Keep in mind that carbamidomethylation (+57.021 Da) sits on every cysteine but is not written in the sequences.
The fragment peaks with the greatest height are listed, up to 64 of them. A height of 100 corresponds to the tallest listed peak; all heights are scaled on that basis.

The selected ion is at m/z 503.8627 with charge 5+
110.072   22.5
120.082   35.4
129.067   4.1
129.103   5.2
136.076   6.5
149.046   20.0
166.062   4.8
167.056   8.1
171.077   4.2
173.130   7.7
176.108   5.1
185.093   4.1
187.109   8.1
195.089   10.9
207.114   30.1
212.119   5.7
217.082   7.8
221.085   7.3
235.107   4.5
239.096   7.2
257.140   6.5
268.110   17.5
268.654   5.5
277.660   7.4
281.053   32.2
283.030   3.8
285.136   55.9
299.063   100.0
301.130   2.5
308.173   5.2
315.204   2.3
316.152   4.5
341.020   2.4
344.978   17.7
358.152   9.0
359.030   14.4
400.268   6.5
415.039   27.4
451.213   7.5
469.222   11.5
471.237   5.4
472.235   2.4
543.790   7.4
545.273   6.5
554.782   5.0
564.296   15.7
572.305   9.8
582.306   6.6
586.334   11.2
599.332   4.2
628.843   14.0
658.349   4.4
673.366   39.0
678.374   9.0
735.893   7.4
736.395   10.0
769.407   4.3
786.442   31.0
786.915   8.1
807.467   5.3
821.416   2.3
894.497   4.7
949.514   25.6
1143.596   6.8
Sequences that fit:
1) FHPSIQSFTDVIGHYISGERPK (prob. 99%)
Theoretical neutral mass: 2514.2656 Da
Matched intensity: 51%
Backbone bonds with an ion: 12 of 21
Protein match: Mitochondrial ubiquitin ligase activator of NFKB 1 (MUL1, Q969V5)
Organism: Homo sapiens
Observed mass: 2514.277 Da
Fragment annotation:
110.072   22.5 Imm-H
120.082   35.4 Imm-F
129.067   4.1 ?
129.103   5.2 y1-H2O+
136.076   6.5 Imm-Y
149.046   20.0 ?
166.062   4.8 ?
167.056   8.1 ?
171.077   4.2 ?
173.130   7.7 ?
176.108   5.1 ?
185.093   4.1 int(PS)
187.109   8.1 ?
195.089   10.9 int(GH)
207.114   30.1 int(SF-CO)
212.119   5.7 ?
217.082   7.8 int(TD)
221.085   7.3 ?
235.107   4.5 int(SF)
239.096   7.2 ?
257.140   6.5 a2+
268.110   17.5 ?
268.654   5.5 ?
277.660   7.4 ?
281.053   32.2 ?
283.030   3.8 ?
285.136   55.9 b2+
299.063   100.0 ?
301.130   2.5 int(HY)
308.173   5.2 int(IGH)
315.204   2.3 ?
316.152   4.5 int(TDV)
341.020   2.4 ?
344.978   17.7 ?
358.152   9.0 int(GHY)
359.030   14.4 ?
400.268   6.5 y3+
415.039   27.4 ?
451.213   7.5 b4-H2O+
469.222   11.5 b4+
471.237   5.4 int(IGHY)
472.235   2.4 ?
543.790   7.4 y9++
545.273   6.5 ?
554.782   5.0 ?
564.296   15.7 b5-H2O+
572.305   9.8 y10++
582.306   6.6 b5+
586.334   11.2 y5+
599.332   4.2 ?
628.843   14.0 y11++
658.349   4.4 ?
673.366   39.0 y6+
678.374   9.0 y12++
735.893   7.4 y13++
736.395   10.0 y13++ isotope
769.407   4.3 ?
786.442   31.0 ?
786.915   8.1 ?
807.467   5.3 ?
821.416   2.3 ?
894.497   4.7 ?
949.514   25.6 y8+
1143.596   6.8 y10+

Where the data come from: Sample origin: Homo sapiens. Proteolytic enzyme: trypsin. Fragmented using HCD.